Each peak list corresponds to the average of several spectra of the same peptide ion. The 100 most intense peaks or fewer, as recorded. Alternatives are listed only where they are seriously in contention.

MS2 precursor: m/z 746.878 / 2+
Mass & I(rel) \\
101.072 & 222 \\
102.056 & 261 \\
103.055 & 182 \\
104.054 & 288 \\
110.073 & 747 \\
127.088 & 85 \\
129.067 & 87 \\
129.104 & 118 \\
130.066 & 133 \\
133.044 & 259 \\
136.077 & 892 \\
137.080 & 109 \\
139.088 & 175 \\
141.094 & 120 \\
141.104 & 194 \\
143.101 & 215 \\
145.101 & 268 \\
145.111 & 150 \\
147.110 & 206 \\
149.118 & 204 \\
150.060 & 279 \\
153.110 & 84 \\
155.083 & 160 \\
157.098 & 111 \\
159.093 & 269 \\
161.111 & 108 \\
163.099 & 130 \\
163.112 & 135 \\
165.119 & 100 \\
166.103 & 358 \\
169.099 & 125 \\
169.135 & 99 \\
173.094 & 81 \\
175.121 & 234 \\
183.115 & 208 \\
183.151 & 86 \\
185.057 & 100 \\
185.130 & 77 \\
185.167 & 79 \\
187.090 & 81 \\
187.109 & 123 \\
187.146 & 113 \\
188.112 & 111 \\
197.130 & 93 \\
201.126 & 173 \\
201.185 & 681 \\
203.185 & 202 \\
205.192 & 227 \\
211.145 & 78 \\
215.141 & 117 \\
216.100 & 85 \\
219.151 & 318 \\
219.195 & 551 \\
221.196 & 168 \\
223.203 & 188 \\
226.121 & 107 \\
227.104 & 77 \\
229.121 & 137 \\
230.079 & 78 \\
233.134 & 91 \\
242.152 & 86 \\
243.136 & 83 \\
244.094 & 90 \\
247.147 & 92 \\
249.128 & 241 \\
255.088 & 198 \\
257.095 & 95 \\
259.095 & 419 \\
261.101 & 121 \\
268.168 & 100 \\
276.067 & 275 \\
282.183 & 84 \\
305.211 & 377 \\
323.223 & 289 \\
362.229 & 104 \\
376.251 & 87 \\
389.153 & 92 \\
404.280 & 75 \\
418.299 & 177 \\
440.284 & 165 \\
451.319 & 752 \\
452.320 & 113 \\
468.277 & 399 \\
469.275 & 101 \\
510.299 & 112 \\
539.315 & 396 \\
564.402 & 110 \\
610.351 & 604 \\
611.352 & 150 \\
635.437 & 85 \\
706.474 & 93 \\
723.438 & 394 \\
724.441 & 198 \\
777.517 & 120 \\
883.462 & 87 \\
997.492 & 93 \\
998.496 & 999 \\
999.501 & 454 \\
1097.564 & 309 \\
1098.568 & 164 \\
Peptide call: [iTRAQ8plex]-YAALC[Carbamidomethyl]DVFVM
Conf.: confident, 99%
Modifications: an iTRAQ 8-plex tag on the N-terminus and carbamidomethylation on C5
Elemental formula: C61[13C]7H105N14[15N]O18S2
Intensity explained: 34%
Bond coverage: 9 of 9
From protein: Phosphoglycerate kinase (pgk, P0A799)
Order taken from the database: none
Marked peaks:
104.054 → imm. M
133.044 → imm. C(cam)
136.077 → imm. Y
137.080 → imm. Y+i
150.060 → y1
249.128 → y2
305.211 → tag ion
389.153 → internal LC[Carbamidomethyl]D
440.284 → a1
468.277 → b1
469.275 → b1+i
539.315 → b2
610.351 → b3
611.352 → b3+i
723.438 → b4
724.441 → b4+i
883.462 → b5
998.496 → b6
999.501 → b6+i
1097.564 → b7
1098.568 → b7+i

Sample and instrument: The sample is from Escherichia coli. Method used for fragmentation: HCD.